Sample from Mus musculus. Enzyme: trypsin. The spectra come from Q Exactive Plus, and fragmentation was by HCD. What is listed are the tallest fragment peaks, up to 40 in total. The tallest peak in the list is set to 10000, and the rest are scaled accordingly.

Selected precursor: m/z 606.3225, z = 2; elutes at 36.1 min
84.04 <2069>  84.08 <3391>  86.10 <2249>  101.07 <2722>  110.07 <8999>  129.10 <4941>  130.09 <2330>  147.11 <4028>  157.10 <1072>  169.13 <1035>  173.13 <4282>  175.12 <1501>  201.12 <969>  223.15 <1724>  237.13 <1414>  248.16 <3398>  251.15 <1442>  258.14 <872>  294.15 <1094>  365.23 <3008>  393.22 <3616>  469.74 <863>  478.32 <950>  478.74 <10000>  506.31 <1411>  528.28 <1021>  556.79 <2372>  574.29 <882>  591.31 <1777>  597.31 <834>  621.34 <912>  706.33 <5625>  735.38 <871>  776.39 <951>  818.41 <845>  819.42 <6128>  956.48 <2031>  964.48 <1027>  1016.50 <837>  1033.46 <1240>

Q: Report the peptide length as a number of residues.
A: 11 residues long.

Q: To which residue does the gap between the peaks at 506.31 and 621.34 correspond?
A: Measured gap 115.03 versus residue mass 115.03: a match to asparagine (N) with deamidation.

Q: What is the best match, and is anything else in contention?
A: VGVHIN(deam)NTQTK (confidence 98%)

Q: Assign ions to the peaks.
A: 84.04 imm(Q-NH3), 84.08 imm(K-NH3), 86.10 imm(L/I), 101.07 imm(Q), 110.07 imm(H), 129.10 a2, 130.09 y1-NH3, 147.11 y1, 157.10 b2, 223.15 HI-CO internal, 237.13 VH internal, 248.16 y2, 251.15 HI internal, 294.15 GVH internal, 365.23 a4, 393.22 b4, 469.74 y8-H2O²⁺, 478.74 y8²⁺, 506.31 b5, 528.28 y9²⁺, 556.79 y10²⁺, 591.31 y5, 597.31 precursor-H2O²⁺, 621.34 b6, 706.33 y6, 735.38 b7, 818.41 b8-H2O, 819.42 y7, 956.48 y8, 964.48 b9

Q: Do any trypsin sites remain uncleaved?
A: None.

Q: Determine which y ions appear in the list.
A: y1, y2, y5, y6, y7, y8, y9 and y10.